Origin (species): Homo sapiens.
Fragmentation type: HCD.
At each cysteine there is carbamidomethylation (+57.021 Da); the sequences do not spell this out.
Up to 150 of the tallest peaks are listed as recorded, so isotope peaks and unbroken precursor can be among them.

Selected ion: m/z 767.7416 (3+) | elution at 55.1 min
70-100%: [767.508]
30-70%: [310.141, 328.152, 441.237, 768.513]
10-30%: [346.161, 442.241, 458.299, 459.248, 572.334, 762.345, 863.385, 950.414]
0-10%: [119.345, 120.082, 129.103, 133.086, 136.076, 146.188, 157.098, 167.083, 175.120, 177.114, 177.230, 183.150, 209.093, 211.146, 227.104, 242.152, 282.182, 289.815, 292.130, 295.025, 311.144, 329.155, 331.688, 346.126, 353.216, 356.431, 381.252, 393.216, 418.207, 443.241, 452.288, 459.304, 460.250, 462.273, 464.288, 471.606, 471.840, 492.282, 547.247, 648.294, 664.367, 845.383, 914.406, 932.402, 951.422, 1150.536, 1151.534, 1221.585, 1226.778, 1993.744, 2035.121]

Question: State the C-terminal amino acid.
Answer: Arginine (R)

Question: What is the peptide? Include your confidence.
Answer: [Acetyl]-TTTLLQPIAVASLSTNTEQDR
Match confidence: confident, 99%

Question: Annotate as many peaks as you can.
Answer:
y_1 175.120
internal-PI-CO 183.150
internal-PI 211.146
b_2-H2O 227.104
internal-LQ 242.152
internal-PIA 282.182
b_3-H2O 328.152
b_3-H2O 13C 329.155
b_3 346.161
internal-PIAV 381.252
y_3 418.207
b_4-H2O 441.237
b_4-H2O 13C 442.241
b_4-H2O 13C2 443.241
internal-LLQP 452.288
b_4 459.248
b_4 13C 460.250
y_4 547.247
b_5 572.334
y_5 648.294
y_6 762.345
y_7-H2O 845.383
y_7 863.385
y_8-H2O 932.402
y_8 950.414
y_8 13C 951.422
y_10 1150.536
y_10 13C 1151.534
y_11 1221.585

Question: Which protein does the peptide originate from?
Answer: Protein FAM117B (FAM117B, Q6P1L5), residues 543 to 563.

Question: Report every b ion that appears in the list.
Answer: b3, b4 and b5.